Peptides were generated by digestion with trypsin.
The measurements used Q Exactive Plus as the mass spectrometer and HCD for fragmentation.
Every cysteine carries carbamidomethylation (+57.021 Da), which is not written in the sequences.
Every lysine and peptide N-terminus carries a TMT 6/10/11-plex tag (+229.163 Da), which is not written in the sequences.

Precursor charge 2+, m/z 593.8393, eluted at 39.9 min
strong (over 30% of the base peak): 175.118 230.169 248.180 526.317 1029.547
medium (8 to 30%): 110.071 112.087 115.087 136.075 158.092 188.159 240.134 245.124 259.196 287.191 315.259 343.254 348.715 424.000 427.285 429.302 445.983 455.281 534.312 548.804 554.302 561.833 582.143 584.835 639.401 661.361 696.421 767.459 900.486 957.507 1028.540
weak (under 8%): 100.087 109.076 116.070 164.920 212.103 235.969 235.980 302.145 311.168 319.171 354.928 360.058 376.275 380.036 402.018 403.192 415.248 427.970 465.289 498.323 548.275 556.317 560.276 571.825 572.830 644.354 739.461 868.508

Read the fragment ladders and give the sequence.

A precursor at m/z 593.8393 with charge 2+ means a neutral mass of 1185.664 Da.

Start at 19.018 (water plus a proton) and follow the y series from the C-terminus:
y1 175.118: +156.100 = R
y3 319.171: +144.053 = a gap that could be G + S
y? 548.275: +229.104 = a gap that could be Q + T
y? 661.361: +113.086 = L/I
y? 900.486: +239.125 = an unread stretch
The last y ion falls 286.19 short of MH+, which corresponds to G with the terminal +229.16

The b series is read from the N-terminus and starts from a proton (1.007):
b1 287.191: +286.184 = G with the terminal +229.16
b3 455.281: +168.090 = a gap that could be A + P
b4 526.317: +71.036 = A
b5 639.401: +113.084 = L/I
b6 696.421: +57.020 = G
b7 767.459: +71.038 = A
b8 868.508: +101.049 = T
Spacing between the final b ion and MH+ minus water: 300.15 = an unread stretch

Together the steps give G{168.090}ALGAT{144.053}R, with each open stretch written as its mass. Read L as L or I.

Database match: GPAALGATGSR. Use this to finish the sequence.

- PA: calculated 168.090, observed 168.090
- GS: calculated 144.053, observed 144.053
The peptide's calculated mass is 1185.667 Da.

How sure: firm, 99%
Fragment matches:
230.169 → tag ion
175.118 → y1
526.317 → b4
287.191 → b1
158.092 → y1-NH3
900.486 → y10
696.421 → b6
584.835 → p-H2O++
767.459 → b7
455.281 → b3
259.196 → a1
639.401 → b5
245.124 → y2-NH3
112.087 → R-NH3 immonium
661.361 → y7
427.285 → a3
240.134 → int(PAA)
498.323 → a4
302.145 → y3-NH3
548.275 → y6
868.508 → b8
403.192 → y4-NH3
319.171 → y3
739.461 → a7